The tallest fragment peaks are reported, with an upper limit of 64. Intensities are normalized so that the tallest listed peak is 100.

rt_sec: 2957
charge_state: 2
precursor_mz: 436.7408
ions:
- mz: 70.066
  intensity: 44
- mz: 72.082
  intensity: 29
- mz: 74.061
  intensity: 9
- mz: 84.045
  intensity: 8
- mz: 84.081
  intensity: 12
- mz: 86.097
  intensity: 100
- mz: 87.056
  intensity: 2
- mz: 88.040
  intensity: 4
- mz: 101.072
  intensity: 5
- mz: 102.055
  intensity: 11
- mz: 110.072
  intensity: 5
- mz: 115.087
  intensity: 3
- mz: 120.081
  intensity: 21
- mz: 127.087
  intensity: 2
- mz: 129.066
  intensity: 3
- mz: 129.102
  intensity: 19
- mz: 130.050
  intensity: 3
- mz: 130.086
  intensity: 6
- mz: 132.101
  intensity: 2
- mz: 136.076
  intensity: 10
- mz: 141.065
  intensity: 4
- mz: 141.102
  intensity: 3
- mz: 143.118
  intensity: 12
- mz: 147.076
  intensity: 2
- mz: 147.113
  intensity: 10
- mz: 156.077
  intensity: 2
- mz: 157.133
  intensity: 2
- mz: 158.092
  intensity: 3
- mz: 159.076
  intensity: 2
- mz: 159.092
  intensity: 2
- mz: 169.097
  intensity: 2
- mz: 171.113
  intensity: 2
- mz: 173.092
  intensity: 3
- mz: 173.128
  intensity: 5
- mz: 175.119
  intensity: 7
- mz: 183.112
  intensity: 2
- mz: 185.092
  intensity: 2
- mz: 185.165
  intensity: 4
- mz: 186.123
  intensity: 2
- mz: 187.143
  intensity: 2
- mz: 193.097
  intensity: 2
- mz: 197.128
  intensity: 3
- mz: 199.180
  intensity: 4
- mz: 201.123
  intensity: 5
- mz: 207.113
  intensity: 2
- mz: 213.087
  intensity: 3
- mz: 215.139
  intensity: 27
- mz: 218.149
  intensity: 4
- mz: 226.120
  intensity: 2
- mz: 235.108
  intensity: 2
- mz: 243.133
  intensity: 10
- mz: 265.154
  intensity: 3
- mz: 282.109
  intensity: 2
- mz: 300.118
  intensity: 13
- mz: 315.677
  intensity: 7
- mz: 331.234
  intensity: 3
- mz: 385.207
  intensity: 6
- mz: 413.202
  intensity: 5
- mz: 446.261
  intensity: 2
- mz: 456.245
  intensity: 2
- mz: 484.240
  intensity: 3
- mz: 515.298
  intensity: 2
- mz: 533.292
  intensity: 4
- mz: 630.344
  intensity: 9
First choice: LEPSDIAK - 99%
Formula: C38H65N9O14
Error: +2.2 ppm
Matched intensity: 63%
Bond coverage: 6 of 7
From protein: Titin isoform X1 (ttn.2, A0AC58GHF7)
Location: 12527-12534
Neutral mass: 871.467 Da
Stretches of unproven order: L1-E2
Fragment assignments: {"147.113": "y_1", "218.149": "y_2", "331.234": "y_3", "446.261": "y_4", "533.292": "y_5", "630.344": "y_6", "315.677": "y_6²⁺", "243.133": "b_2", "129.102": "y_1-H2O", "130.086": "y_1-NH3", "201.123": "y_2-NH3", "215.139": "a_2", "185.092": "PS internal", "282.109": "PSD-H2O internal", "300.118": "PSD internal", "413.202": "PSDI internal", "484.240": "PSDIA internal", "70.066": "P immonium", "84.045": "E-H2O immonium", "84.081": "K-NH3 immonium", "86.097": "L/I immonium", "88.040": "D immonium", "102.055": "E immonium"}

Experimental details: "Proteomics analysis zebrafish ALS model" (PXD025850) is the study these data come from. Taxon: Danio rerio. The sample: material: whole larvae; time: 6 days post fertilization. Enzyme: trypsin. Which instrument? Q Exactive.